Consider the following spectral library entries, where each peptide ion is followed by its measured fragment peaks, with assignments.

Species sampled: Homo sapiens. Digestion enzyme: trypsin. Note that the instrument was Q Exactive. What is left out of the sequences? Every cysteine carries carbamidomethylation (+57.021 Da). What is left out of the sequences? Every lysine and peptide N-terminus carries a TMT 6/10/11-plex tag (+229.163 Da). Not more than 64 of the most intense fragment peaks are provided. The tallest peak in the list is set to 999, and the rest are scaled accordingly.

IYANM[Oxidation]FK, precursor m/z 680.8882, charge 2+
101.0943 : 12
110.0715 : 93
120.0725 : 17
136.0663 : 24
138.2969 : 13
161.7614 : 12
173.1379 : 22
176.1471 : 53
186.1457 : 21
188.1591 : 69
202.1752 : 20
216.8977 : 12
230.1701 : 999 = intact tag
248.1801 : 52
273.2128 : 137
287.2270 : 14
292.1939 : 25
297.6798 : 15
301.2442 : 31
315.2591 : 333 = a1
320.2247 : 20
343.2542 : 359 = b1
354.7292 : 15
360.2567 : 14
376.2760 : 157 = y1
397.4165 : 14
452.8054 : 22
457.2956 : 19
462.3305 : 16
465.5017 : 14
477.3354 : 17
478.3225 : 77 = a2
506.3190 : 201 = b2
523.3430 : 124 = y2
549.3578 : 17 = a3
577.3553 : 149 = b3
594.3605 : 16
606.3801 : 101 = y3-CH4SO
613.3713 : 21
640.3784 : 71
663.4062 : 94 = a4
691.3997 : 149 = b4
720.4233 : 109 = y4-CH4SO
747.9926 : 16
748.4204 : 21
774.4290 : 99
791.4606 : 146 = y5-CH4SO
867.4915 : 165
954.5268 : 274 = y6-CH4SO
1067.6144 : 54
1138.6544 : 97
1296.7714 : 854
Confidence: confident, 99%

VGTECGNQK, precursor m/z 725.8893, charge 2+
136.0758 : 33
155.0817 : 22
173.1499 : 53
176.1599 : 46
178.2465 : 159
179.0490 : 27
186.1531 : 63
188.1597 : 93
229.1672 : 24
230.1704 : 999 = intact tag
241.1552 : 26
254.1503 : 57
301.2440 : 174 = a1
316.2184 : 47
327.7113 : 36
329.2389 : 106 = b1
344.2137 : 176
363.2481 : 179
376.2759 : 105 = y1
377.2449 : 40
386.2612 : 91 = b2
421.2461 : 24
434.2438 : 58
444.7805 : 121
458.7772 : 62
459.3138 : 55 = a3
472.3458 : 113
487.3083 : 101 = b3
495.3031 : 39
500.2963 : 53
500.3411 : 104
504.3362 : 66 = y2
509.3019 : 65
535.2924 : 33
573.3676 : 80
587.3651 : 62
616.3529 : 103 = b4
618.3785 : 41 = y3
654.4131 : 35
674.3893 : 116
698.3565 : 31
748.3897 : 53 = a5
753.4847 : 57
773.4585 : 23
776.3842 : 47 = b5
833.4070 : 29 = b6
835.4332 : 83 = y5
888.5485 : 22
916.5492 : 47
919.4545 : 51 = a7
947.4487 : 71 = b7
951.5020 : 36
964.4749 : 44 = y6
973.5660 : 23
999.5848 : 26
1075.5054 : 31 = b8
1093.5212 : 35
1105.5171 : 22 = y8-NH3
1122.5465 : 108 = y8
1221.6245 : 38
1275.6333 : 28
1278.6398 : 31
1292.6582 : 45
1295.6660 : 79
Confidence: confident, 99%